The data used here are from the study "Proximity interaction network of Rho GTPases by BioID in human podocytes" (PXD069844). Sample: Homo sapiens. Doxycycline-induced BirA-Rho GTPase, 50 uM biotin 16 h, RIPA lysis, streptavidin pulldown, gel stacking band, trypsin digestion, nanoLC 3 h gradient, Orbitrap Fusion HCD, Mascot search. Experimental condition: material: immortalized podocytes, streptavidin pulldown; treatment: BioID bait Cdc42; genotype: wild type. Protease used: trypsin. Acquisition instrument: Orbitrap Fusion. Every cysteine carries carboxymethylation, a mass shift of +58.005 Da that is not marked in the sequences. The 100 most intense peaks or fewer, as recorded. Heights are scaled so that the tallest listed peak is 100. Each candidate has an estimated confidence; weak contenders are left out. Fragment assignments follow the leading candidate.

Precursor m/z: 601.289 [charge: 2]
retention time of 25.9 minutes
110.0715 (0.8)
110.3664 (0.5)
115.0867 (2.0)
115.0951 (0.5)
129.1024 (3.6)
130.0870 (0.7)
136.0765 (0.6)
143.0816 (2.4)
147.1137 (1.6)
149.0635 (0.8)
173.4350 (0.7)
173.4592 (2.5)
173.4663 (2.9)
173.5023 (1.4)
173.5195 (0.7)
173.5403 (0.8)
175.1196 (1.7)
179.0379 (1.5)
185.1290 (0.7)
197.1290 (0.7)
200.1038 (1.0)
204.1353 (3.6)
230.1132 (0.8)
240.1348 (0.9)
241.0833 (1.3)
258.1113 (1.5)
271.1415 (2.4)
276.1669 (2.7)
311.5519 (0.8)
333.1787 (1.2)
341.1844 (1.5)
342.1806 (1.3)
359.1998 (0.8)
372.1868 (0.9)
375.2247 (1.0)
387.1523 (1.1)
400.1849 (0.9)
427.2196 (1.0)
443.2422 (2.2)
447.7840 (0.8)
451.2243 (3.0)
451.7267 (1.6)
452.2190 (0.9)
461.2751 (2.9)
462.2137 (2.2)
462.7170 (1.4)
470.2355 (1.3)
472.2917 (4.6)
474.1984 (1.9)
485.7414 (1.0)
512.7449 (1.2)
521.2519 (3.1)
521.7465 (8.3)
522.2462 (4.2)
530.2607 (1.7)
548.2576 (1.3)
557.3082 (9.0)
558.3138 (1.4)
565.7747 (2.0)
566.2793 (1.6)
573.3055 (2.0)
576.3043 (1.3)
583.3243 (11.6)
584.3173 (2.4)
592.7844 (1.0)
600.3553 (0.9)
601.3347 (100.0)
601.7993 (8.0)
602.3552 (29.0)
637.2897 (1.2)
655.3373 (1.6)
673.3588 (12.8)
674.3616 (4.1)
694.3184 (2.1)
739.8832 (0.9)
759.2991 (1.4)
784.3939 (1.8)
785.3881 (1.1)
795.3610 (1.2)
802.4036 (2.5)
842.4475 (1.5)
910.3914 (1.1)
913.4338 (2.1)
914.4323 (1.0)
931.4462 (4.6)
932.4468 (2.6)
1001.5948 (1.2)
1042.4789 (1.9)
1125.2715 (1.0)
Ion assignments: 115.0867 a(2)+, 129.1024 y(1)-H2O+, 130.0870 y(1)-NH3+, 143.0816 b(2)+, 147.1137 y(1)+, 204.1353 y(2)+, 271.1415 b(3)+, 333.1787 y(3)+, 341.1844 PDK internal, 387.1523 QEE internal, 400.1849 b(4)+, 461.2751 y(4)+, 521.2519 y(9)-H2O++, 521.7465 y(9)-NH3++, 522.2462 y(9)-NH3++ iso1, 530.2607 y(9)++, 565.7747 y(10)++, 566.2793 y(10)++ iso1, 576.3043 y(5)+, 592.7844 parent-NH3++, 655.3373 y(6)-H2O+, 673.3588 y(6)+, 674.3616 y(6)+ iso1, 784.3939 y(7)-H2O+, 802.4036 y(7)+, 913.4338 y(8)-H2O+, 914.4323 y(8)-H2O+ iso1, 931.4462 y(8)+, 932.4468 y(8)+ iso1, 1042.4789 y(9)-NH3+
Match: AAQEEPDKEGK (99%)
Chemical formula: C49H80N14O21
Monoisotopic mass: 1200.5622 Da
Backbone bonds with an ion: 10 of 10
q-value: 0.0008
Organism: Homo sapiens
Neutral mass: 1200.563 Da